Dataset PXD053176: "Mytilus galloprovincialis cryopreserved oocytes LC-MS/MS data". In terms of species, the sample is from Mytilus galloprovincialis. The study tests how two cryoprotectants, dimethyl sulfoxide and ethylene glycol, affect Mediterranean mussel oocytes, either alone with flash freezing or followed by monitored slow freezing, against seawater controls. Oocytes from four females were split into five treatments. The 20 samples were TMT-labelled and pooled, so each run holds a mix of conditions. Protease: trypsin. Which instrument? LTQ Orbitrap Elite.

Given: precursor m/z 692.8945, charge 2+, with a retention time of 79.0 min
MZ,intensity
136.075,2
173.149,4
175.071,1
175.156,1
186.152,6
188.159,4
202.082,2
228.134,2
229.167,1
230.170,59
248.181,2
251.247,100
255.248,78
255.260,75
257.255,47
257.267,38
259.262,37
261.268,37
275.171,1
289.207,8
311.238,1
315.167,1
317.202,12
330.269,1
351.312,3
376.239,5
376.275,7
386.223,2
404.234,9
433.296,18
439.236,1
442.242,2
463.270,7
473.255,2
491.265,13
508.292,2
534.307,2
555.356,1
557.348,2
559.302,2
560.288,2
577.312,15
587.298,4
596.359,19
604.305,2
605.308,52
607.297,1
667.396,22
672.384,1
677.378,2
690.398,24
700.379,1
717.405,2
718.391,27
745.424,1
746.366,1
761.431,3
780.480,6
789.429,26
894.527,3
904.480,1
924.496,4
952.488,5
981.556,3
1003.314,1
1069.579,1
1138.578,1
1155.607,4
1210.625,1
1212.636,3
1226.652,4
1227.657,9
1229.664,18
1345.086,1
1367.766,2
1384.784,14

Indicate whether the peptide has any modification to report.
Yes, the peptide carries a TMT 6/10/11-plex tag on the N-terminus and a TMT 6/10/11-plex tag on K9.

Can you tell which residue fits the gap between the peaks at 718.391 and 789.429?
The residue matching the gap of 71.038 is alanine (A), residue mass 71.037.

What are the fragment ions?
m/z 376.275: y1
m/z 433.296: y2
m/z 596.359: y3
m/z 667.396: y4
m/z 780.480: y5
m/z 894.527: y6
m/z 981.556: y7
m/z 317.202: b1
m/z 404.234: b2
m/z 491.265: b3
m/z 605.308: b4
m/z 718.391: b5
m/z 789.429: b6
m/z 952.488: b7
m/z 386.223: b2-H2O
m/z 473.255: b3-H2O
m/z 587.298: b4-H2O
m/z 700.379: b5-H2O
m/z 289.207: a1
m/z 376.239: a2
m/z 463.270: a3
m/z 577.312: a4
m/z 690.398: a5
m/z 761.431: a6
m/z 924.496: a7
m/z 1384.784: p
m/z 315.167: int(SNI)
m/z 136.075: immonium Y
m/z 230.170: intact tag

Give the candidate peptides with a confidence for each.
[TMT6plex]-SSSNIAYGK[TMT6plex], 0.99